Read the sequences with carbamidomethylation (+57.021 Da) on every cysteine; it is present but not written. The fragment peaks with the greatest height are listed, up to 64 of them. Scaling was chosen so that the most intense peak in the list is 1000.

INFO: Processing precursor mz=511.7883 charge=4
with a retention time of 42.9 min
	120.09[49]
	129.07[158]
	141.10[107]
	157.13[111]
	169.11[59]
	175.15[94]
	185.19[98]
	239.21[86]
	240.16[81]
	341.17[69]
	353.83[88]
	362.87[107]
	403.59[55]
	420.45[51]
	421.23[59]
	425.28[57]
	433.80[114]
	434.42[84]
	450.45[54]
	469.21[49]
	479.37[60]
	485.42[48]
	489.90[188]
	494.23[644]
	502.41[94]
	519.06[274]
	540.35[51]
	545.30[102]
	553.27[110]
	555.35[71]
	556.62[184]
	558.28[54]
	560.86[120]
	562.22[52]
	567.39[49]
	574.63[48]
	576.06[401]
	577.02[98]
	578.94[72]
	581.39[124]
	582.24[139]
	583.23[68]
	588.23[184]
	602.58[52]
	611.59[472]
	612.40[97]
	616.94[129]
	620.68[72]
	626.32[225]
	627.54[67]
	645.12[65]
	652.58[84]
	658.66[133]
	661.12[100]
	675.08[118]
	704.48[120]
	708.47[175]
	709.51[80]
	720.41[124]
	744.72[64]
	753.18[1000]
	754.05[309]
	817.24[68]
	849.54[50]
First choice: APDQKPSVANGLPERVPLR
ID confidence: 0.99
PTMs: none
Molecular formula: C89H150N28O27
Calculated mass: 2043.1225 Da
Precursor error: +0.8 ppm
Bond coverage: 11 of 18
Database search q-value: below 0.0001
Taxon: Toxoplasma gondii
Measured neutral mass: 2043.124 Da
Peaks accounted for: a2 at 141.10, y1-H2O at 157.13, b2 at 169.11, y1 at 175.15, b7(2+) at 362.87, y7(2+) at 433.80, y14(3+) at 502.41, y9(2+) at 519.06, b5 at 540.35, y15(3+) at 545.30, y10(2+) at 576.06, y11(2+) at 611.59, y17(3+) at 626.32, y18(3+) at 658.66, y12(2+) at 661.12, y13(2+) at 704.48, y14(2+) at 753.18, y15(2+) at 817.24, y7-NH3 at 849.54

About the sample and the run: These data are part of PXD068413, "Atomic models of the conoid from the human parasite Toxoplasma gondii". The sample comes from Toxoplasma gondii. The protease here was trypsin. Instrument for these spectra: Orbitrap Eclipse. Low-resolution MS/MS; allow 0.5 m/z on fragment masses.